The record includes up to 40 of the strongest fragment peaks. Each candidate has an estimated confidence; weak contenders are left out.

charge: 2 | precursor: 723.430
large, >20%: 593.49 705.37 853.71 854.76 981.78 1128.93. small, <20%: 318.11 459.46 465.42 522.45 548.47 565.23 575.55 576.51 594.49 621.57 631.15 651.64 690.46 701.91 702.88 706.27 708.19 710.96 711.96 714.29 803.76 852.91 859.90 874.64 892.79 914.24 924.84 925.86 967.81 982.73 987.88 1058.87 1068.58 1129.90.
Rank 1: GFIFGAPIALALGAK 0.99
Chemical formula: C71H112N16O16 | Monoisotopic mass: 1444.8442 Da | Explained intensity: 78% | Bonds covered: 9 of 14 | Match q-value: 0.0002 | Precursor neutral mass: 1444.845 Da
Matched peaks: [(853.71, "y9"), (981.78, "y11"), (593.49, "b6"), (1128.93, "y12"), (854.76, "y9 iso1"), (1129.90, "y12 iso1"), (621.57, "y13^2+"), (565.23, "y12^2+"), (982.73, "y11 iso1"), (714.29, "precursor-H2O^2+"), (924.84, "y10"), (594.49, "b6 iso1"), (575.55, "b6-H2O"), (925.86, "y10 iso1"), (522.45, "b5"), (1058.87, "b11"), (465.42, "b4"), (459.46, "y5"), (874.64, "b9"), (690.46, "b7")]

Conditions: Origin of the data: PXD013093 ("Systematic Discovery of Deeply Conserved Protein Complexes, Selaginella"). Taxon: Selaginella moellendorffii. Experimental condition: run type: fraction series; material: green tissue; extract: native protein extract, size exclusion chromatography; fraction: SEC fraction 12. Digestion: trypsin. Acquisition instrument: Orbitrap Fusion Lumos. MS2 resolution: low (0.5 m/z tolerance).